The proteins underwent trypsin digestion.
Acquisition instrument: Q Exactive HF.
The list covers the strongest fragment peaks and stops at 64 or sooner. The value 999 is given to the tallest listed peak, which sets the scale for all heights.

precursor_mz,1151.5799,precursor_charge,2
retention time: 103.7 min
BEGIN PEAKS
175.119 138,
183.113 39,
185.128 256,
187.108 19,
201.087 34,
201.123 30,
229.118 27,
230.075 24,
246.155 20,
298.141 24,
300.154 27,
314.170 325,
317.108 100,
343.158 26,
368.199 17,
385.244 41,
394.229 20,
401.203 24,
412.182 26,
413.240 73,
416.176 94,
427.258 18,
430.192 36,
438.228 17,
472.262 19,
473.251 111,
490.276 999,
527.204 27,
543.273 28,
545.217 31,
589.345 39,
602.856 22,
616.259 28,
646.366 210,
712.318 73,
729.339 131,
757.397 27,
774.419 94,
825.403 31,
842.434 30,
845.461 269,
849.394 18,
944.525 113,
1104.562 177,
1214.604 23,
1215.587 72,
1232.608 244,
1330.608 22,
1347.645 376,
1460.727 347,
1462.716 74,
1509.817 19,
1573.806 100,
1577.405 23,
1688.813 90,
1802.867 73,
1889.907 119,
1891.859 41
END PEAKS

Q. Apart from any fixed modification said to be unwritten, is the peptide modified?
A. Yes. What should be reported: carbamidomethylation on C12.

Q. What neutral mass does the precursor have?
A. The expression (m/z − 1.00728) × 2 evaluates to 2301.145 Da.

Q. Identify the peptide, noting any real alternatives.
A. LAEVSNDIIDQC[Carbamidomethyl]VAQGVPFAR
How sure: confident

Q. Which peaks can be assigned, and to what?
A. 490.28 y4; 1347.65 y12; 1460.73 y13; 314.17 b3; 845.46 y8; 185.13 b2; 1232.61 y11; 646.37 y6; 1104.56 y10; 175.12 y1; 729.34 b7; 1889.91 y17; 944.53 y9; 473.25 y4-NH3; 317.11 int SND; 1573.81 y14; 416.18 int VSND; 774.42 y7; 1688.81 y15; 413.24 b4; 1802.87 y16; 712.32 b7-NH3; 1215.59 y11-NH3; 385.24 a4; 589.35 y5; 430.19 int EVSN; 201.09 int AE; 825.40 b8-NH3; 842.43 b8; 201.12 int EV-CO; 300.15 int AEV; 229.12 int EV; 757.40 y7-NH3; 343.16 int NDI; 230.08 int ND; 1330.61 y12-NH3; 246.16 y2; 187.11 int VS; 472.26 y4-H2O